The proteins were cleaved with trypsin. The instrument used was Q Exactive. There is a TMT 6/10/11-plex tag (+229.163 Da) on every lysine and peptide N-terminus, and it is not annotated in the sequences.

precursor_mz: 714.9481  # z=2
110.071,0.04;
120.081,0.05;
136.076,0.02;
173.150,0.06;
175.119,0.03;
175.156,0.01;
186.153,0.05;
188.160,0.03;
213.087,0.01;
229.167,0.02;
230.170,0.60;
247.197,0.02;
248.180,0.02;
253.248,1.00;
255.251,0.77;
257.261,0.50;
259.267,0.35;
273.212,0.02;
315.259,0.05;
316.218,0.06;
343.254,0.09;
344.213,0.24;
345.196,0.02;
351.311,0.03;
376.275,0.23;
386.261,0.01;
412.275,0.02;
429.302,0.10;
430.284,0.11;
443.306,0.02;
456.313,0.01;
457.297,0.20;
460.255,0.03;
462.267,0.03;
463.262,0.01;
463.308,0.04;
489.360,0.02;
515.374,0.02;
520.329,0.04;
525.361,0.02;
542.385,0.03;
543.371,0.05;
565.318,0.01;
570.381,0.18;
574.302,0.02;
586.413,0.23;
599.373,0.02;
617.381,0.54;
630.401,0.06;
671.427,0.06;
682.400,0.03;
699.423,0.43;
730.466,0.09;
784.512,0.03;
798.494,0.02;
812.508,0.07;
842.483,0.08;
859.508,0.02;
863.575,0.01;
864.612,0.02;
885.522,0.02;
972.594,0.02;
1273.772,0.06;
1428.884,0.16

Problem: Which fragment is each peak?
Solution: tag ion 230.170, a1 316.218, b1 344.213, y1 376.275, a2 429.302, b2 457.297, y2 463.308, y3 520.329, a3 542.385, b3 570.381, y4-H2O 599.373, y4 617.381, a4 671.427, b4-NH3 682.400, b4 699.423, y5 730.466, a5 784.512, b5 812.508, y6-NH3 842.483, y6 859.508, y7 972.594, prec 1428.884

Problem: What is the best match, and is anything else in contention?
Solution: NLLEIPGSK
Probability correct: 99%

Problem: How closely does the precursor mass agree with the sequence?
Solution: Expected m/z 714.9450; deviation +4.4 ppm.